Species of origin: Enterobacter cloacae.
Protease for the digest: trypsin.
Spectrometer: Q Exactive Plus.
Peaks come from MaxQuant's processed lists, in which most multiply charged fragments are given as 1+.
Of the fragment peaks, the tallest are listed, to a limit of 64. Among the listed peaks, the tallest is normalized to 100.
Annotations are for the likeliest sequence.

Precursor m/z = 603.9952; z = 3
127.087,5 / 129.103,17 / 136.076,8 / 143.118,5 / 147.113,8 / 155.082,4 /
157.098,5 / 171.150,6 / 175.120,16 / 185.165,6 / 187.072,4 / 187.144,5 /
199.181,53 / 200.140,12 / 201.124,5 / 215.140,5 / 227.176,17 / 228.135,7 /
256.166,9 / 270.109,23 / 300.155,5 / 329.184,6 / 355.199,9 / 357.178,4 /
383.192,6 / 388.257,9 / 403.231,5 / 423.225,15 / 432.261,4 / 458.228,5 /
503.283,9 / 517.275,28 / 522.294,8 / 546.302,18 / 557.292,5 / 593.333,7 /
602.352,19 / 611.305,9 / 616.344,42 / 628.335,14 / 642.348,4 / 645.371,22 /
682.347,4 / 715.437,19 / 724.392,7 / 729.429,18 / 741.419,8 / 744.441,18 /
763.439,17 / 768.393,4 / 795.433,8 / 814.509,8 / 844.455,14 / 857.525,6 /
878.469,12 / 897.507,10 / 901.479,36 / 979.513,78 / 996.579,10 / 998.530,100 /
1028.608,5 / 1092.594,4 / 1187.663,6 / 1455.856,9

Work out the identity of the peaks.
ion	m/z
y(1)	175.12
y(3)	403.23
y(4)	517.28
y(5)	616.34
y(6)	729.43
y(7)	844.46
y(8)	901.48
y(9)	998.53
b(2)	215.14
b(3)	329.18
b(6)	628.34
b(7)	741.42
b(6)-NH3	611.31
b(7)-NH3	724.39
b(8)-NH3	795.43
a(2)	187.14
internal-PGD	270.11
internal-LGE	300.16
internal-PGDI	383.19

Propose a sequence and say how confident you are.
ITNLGELAPGDIVNVER (confidence 99%)

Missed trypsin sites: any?
Missed cleavages: none.

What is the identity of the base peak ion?
The peak at m/z 998.530 belongs to y(9), i.e. the last 9 residues (PGDIVNVER), charge 1+.